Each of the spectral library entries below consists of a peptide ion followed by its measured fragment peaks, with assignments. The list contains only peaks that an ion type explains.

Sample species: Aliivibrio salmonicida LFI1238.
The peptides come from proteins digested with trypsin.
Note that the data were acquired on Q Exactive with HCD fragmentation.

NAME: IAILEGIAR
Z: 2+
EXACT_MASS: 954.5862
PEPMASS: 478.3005
m/z        intensidad asignación
842.506    0.013      y8
771.473    0.032      y7
658.388    0.078      y6
545.304    0.098      y5
416.261    0.079      y4
300.155    0.012      internal-LEG
298.212    0.047      b3
246.156    0.015      y2
243.133    0.015      internal-LE
229.130    0.016      y2-17
227.175    0.034      internal-IL
215.138    0.013      internal-LE-28
199.180    0.076      internal-IL-28
185.128    0.240      b2
175.119    0.088      y1
158.092    0.014      y1-17
157.133    0.173      a2
112.087    0.014      imm R-17
102.055    0.083      imm E
86.097     1.000      imm L/I
84.045     0.047      imm E-18
//
Conf.: 99%

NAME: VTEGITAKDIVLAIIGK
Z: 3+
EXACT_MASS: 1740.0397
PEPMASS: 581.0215
m/z        intensidad asignación
1140.729   0.107      y11
1069.697   0.134      y10
1028.560   0.161      b10
941.605    0.248      y9
915.477    0.185      b9
826.575    0.096      y8
821.994    0.321      y16^2 iso1
821.493    0.265      y16^2
771.470    0.254      y15^2 iso1
770.968    0.234      y15^2
713.491    0.234      y7
706.447    0.172      y14^2
621.395    0.126      y12^2
614.424    0.383      y6
501.339    0.338      y5
430.302    0.253      y4
397.280    0.106      internal-IVLA
317.218    0.798      y3
312.155    0.151      b3-18
300.155    0.251      internal-EGI
298.212    0.178      internal-LAI
288.119    0.267      internal-TEG
284.197    0.124      internal-VLA
272.160    0.124      internal-GIT
254.150    0.132      internal-GIT-18
231.097    0.166      internal-TE
229.118    0.101      internal-DI
213.160    0.096      internal-IV
204.134    1.000      y2
203.102    0.146      internal-TE-28
201.123    0.739      b2
200.139    0.110      internal-AK
187.071    0.294      internal-EG
186.124    0.219      y2-18
185.165    0.128      internal-IV-28
185.128    0.177      internal-LA
183.113    0.395      b2-18
173.128    0.886      a2
171.113    0.124      internal-GI
159.076    0.133      internal-EG-28
157.133    0.104      internal-LA-28
147.113    0.290      y1
143.118    0.135      internal-GI-28
130.086    0.158      y1-17
129.102    0.801      y1-18
//
Conf.: 99%